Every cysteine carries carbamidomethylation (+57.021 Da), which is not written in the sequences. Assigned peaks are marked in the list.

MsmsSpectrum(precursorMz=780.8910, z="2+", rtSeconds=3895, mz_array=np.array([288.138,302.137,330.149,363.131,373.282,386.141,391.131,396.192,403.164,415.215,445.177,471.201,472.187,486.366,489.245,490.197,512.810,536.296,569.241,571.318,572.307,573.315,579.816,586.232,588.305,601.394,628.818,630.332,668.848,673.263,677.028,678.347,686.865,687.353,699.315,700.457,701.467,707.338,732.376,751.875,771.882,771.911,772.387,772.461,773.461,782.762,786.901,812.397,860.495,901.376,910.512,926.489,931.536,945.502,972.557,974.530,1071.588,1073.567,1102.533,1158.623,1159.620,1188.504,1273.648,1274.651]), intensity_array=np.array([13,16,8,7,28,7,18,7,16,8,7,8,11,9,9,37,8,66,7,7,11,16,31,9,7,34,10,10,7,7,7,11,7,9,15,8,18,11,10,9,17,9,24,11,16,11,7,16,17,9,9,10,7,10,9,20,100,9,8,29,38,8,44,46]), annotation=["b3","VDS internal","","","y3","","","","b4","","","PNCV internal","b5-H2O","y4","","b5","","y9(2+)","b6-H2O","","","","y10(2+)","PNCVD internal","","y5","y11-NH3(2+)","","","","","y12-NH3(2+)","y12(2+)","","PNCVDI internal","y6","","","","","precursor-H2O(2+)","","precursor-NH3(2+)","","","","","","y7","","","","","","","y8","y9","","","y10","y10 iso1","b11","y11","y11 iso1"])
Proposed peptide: GMVDSPNCVDILIK - very strong
Chemical formula: C66H113N17O22S2
Calculated mass: 1559.7688 Da
Matched intensity: 66%
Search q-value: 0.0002
Order not fixed by the main ion series: G1-M2, L12-K14

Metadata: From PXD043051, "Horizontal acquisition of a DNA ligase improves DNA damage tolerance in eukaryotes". Derived from Adineta vaga. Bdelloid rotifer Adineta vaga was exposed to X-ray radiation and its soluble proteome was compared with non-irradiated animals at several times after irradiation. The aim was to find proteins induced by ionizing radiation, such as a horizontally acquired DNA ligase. Recorded for this sample: material: whole animal soluble protein extract. The proteins underwent trypsin digestion. Run on timsTOF Pro.